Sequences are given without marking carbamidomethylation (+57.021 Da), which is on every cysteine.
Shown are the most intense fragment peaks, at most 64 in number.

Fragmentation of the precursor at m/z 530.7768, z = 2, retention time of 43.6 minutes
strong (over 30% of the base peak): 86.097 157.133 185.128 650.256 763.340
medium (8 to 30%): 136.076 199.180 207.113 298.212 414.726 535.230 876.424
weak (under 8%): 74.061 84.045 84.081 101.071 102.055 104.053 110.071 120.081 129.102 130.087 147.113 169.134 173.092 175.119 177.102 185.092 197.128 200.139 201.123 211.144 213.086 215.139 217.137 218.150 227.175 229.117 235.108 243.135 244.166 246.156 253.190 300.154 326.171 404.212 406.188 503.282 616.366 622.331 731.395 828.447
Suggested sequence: AIIIDECAR, probability 99%
Mods: only the fixed ones
Error: +0.7 ppm
Cleavages seen: 7 of 8
Order not fixed by the main ion series: A1-I2
Ions assigned: 175.119 y_1 +R, 246.156 y_2 +A, 406.188 y_3 +C, 535.230 y_4 +E, 650.256 y_5 +D, 763.340 y_6 +I, 876.424 y_7 +I, 185.128 b_2 +AI, 298.212 b_3 +I, 157.133 a_2, 199.180 II-CO internal, 201.123 ID-CO internal, 227.175 II internal, 229.117 ID internal, 84.045 imm. E-H2O, 86.097 imm. L/I, 102.055 imm. E

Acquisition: The sample analysed here came from Giardia lamblia ATCC 50803. Trophozoites grown to 80% confluence in TYI-S-33, PBS-washed pellets lysed in octyl glucopyranoside/6 M urea, reduced, alkylated, on-filter trypsin digest; label-free 150 min C18 reversed-phase gradient on Q Exactive Plus Orbitrap. The sample: material: trophozoite cells; medium: TYI-S-33; strain: WB-C6; genotype: parental, metronidazole sensitive. Peptides were produced with trypsin as the protease. Data were collected with HCD fragmentation on Q Exactive Plus.